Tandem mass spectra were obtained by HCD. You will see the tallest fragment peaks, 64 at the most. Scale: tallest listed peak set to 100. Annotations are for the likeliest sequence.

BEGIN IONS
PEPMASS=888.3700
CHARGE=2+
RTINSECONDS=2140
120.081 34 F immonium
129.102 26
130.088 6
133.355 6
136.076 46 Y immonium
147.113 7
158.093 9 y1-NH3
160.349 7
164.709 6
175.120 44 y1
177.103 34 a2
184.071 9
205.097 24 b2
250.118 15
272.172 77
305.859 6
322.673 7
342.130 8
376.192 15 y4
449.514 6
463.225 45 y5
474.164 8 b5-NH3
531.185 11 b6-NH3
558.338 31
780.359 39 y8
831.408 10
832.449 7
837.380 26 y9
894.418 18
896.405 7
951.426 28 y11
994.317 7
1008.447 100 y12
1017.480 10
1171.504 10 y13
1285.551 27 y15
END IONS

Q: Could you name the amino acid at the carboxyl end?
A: Residue: arginine (R).

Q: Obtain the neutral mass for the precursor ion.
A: By the relation M = (m/z − 1.00728) × 2, M is 1774.725 Da.

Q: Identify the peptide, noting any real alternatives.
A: GFGNDGGYGGGGPGYSGGSR
Posterior probability: 99%

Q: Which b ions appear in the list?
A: b2.

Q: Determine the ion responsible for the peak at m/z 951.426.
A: The peak at m/z 951.426 comes from y11, that is, the last 11 residues (GGGPGYSGGSR), charge 1+.